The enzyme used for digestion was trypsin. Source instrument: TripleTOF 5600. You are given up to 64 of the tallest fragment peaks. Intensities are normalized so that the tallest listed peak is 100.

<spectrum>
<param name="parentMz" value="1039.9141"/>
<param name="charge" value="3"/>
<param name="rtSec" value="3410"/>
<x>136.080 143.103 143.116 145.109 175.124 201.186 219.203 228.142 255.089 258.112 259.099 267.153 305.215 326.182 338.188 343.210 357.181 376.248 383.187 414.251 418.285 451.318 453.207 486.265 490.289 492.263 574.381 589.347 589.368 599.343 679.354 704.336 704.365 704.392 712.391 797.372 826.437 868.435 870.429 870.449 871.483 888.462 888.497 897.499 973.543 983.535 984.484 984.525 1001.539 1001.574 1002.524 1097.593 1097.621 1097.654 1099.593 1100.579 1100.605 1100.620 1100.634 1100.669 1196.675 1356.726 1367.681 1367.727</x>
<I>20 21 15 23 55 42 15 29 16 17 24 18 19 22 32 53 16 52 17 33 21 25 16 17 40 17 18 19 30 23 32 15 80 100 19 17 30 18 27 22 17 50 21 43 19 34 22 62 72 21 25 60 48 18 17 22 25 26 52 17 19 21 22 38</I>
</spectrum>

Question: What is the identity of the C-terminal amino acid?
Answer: R, that is, arginine.

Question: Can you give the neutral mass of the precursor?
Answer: It comes to 3116.720 Da, via (m/z − 1.00728) × 3.

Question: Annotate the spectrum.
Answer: {"343.210": "y3", "414.251": "y4", "826.437": "y8", "897.499": "y9", "984.525": "y10", "1097.593": "y11", "1196.675": "y12", "1367.727": "y14", "376.248": "b1", "490.289": "b2", "589.368": "b3", "704.392": "b4", "888.462": "b6", "1001.574": "b7", "1100.620": "b8", "326.182": "y3-17", "870.449": "b6-18", "983.535": "b7-18", "305.215": "intact tag"}

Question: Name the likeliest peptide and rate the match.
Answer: [+304.2054]-ANVDPSLVQEVFFGNVLSANLGQAPAR - 0.99

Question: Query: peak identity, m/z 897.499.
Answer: The peak at m/z 897.499 belongs to y9, i.e. the last 9 residues (ANLGQAPAR), charge 1+.